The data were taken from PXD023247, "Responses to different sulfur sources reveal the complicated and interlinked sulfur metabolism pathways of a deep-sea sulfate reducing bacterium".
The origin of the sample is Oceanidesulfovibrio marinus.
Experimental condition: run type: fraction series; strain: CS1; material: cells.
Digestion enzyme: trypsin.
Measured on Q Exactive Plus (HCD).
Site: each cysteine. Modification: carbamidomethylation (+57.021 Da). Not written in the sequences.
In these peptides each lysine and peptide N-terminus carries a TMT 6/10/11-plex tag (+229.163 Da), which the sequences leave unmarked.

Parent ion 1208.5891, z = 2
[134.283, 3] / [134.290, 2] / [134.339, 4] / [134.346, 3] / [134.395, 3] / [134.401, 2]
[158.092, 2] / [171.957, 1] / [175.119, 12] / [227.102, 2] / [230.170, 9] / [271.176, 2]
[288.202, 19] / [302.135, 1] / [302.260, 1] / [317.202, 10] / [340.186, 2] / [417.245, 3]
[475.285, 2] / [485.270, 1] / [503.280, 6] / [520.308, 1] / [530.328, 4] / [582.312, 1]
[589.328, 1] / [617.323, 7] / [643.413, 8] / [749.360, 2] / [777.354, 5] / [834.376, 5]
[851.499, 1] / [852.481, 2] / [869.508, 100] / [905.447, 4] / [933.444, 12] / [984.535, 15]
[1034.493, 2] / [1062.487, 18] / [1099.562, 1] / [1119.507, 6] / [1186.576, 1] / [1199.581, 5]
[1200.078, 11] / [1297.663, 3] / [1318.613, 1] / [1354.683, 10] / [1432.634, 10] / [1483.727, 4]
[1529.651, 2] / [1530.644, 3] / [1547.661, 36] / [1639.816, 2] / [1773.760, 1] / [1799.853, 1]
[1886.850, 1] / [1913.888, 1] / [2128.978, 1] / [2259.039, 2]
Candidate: SWNCGVEGPTDDPEILELR 99%
Modifications: only the fixed ones
Chemical formula: C101[13C]4H163N26[15N]O36S
Precursor mass error: +2.4 ppm
Explained intensity: 94%
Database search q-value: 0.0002
Precursor neutral mass: 2415.164 Da
Fragment annotation: 158.092: y1-NH3, 175.119: y1, 227.102: int PE, 230.170: whole tag, 271.176: y2-NH3, 288.202: y2, 317.202: b1, 340.186: int PEI, 417.245: y3, 475.285: a2, 485.270: b2-H2O, 503.280: b2, 530.328: y4, 582.312: int PEILE, 589.328: a3, 617.323: b3, 643.413: y5, 749.360: a4, 777.354: b4, 834.376: b5, 851.499: y7-H2O, 852.481: y7-NH3, 869.508: y7, 905.447: a6, 933.444: b6, 984.535: y8, 1034.493: a7, 1062.487: b7, 1099.562: y9, 1119.507: b8, 1199.581: p-H2O++, 1200.078: p-NH3++, 1297.663: y11, 1354.683: y12, 1432.634: b11, 1483.727: y13, 1529.651: b12-H2O, 1530.644: b12-NH3, 1547.661: b12, 1639.816: y15, 1773.760: b14, 1799.853: y16, 1886.850: b15, 1913.888: y17, 2128.978: b17